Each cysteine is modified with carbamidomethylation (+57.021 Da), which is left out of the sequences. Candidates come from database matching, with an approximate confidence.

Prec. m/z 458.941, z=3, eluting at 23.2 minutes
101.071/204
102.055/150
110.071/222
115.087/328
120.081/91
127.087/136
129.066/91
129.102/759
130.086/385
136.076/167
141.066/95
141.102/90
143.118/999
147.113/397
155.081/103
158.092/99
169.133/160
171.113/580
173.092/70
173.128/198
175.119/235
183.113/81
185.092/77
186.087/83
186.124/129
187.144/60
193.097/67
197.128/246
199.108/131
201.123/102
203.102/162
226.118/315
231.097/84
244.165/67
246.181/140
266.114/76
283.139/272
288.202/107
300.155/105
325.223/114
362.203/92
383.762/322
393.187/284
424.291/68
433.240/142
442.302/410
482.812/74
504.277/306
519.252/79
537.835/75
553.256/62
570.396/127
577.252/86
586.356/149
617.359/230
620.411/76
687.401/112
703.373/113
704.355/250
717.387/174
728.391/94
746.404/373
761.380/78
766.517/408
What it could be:
#1 QGPQPTPVKPVVK, 99%
PTMs: none | Formula: C63H107N17O17 | Share of listed intensity explained: 38% | Cleavages seen: 9 of 12 | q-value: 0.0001 | Measured neutral mass: 1373.801 Da | Residues whose order the peaks leave open: Q1-G2, P5-T6, P7-V8
Fragment annotation:
147.113 → y(1)+
246.181 → y(2)+
173.128 → y(3)++
442.302 → y(4)+
570.396 → y(5)+
766.517 → y(7)+
383.762 → y(7)++
482.812 → y(9)++
186.087 → b(2)+
283.139 → b(3)+
129.102 → y(1)-H2O+
130.086 → y(1)-NH3+
424.291 → y(4)-H2O+
537.835 → y(10)-H2O++
266.114 → b(3)-NH3+
393.187 → b(4)-H2O+
101.071 → a(1)+
158.092 → a(2)+
325.223 → int. PVK
620.411 → int. PVKPVV
Another precursor seems to contribute: AVELAANTK [z=2] - b(2)+ 171.113, b(3)+ 300.155, y(3)+ 362.203, y(4)+ 433.240, y(5)+ 504.277, y(6)+ 617.359, y(7)+ 746.404

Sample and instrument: Source organism: Sparus aurata. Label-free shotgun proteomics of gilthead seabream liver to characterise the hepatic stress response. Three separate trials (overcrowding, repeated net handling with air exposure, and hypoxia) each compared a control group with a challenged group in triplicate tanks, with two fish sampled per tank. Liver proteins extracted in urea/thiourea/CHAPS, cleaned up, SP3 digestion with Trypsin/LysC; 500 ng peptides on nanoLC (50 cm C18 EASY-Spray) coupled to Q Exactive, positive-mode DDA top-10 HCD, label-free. Sample conditions: material: liver; trial: overcrowding; time: 54 days. Cleaved with trypsin. Instrument: Q Exactive.